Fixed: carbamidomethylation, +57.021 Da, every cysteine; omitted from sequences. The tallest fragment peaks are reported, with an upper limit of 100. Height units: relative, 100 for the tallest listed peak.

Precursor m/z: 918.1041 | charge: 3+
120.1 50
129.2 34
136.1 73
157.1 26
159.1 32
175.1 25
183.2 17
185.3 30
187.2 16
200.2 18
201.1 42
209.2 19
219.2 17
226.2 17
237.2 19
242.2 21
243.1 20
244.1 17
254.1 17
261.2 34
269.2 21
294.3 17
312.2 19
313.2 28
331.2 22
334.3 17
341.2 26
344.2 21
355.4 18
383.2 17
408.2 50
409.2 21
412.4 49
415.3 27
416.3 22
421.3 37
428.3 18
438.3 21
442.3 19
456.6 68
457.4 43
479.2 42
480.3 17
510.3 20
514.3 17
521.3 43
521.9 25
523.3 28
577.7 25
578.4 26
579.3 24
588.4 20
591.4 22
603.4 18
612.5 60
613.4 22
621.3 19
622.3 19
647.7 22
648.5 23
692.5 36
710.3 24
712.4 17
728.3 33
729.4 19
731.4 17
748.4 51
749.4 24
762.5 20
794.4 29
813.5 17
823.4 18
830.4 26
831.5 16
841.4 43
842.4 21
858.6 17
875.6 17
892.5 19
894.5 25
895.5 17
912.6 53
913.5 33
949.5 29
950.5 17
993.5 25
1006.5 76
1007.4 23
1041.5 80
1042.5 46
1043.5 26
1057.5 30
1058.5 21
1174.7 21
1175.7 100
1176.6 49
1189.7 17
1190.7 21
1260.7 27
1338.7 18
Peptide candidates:
- HVN(deam)GTMSLAELSAAALQYSDNVAM(ox)NK [0.95]
Formula: C115H186N32O42S2
Mass error: +2.2 ppm
Backbone bonds with an ion: 12 of 25
Neutral mass: 2751.290 Da
Order not fixed by the main ion series: H1-V2, N3-T5, M6-S7, A9-E10, L11-S12, A15-Q17, S19-V22, N25-K26
Assignments: {"261.2": "y(2) +NK", "408.2": "y(3) +M(ox)", "479.2": "y(4) +A", "894.5": "y(8)", "1057.5": "y(9) +Y", "237.2": "b(2) +HV", "510.3": "b(5) +N(deam)GT", "728.3": "b(7) +MS", "841.4": "b(8) +L", "421.3": "b(8)(2+)", "1041.5": "b(10) +AE", "521.3": "b(10)(2+)", "621.3": "b(12)(2+) +LS", "692.5": "b(14)(2+) +AA", "129.2": "y(1)-H2O", "219.2": "b(2)-H2O", "710.3": "b(7)-H2O", "823.4": "b(8)-H2O", "209.2": "a(2)", "813.5": "a(8)", "136.1": "imm(Y)", "480.3": "y(4) isotope", "729.4": "b(7) isotope", "842.4": "b(8) isotope", "1042.5": "b(10) isotope", "1058.5": "y(9) isotope"}

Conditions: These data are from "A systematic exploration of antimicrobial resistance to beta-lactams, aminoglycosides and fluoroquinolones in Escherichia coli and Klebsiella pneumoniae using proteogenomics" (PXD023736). Organism: Escherichia coli. Experimental condition: material: cell pellet; medium: Mueller-Hinton II broth; time: overnight culture. The protease used was trypsin. Setup: Orbitrap Fusion Lumos, HCD. Fragment tolerance: 0.5 m/z.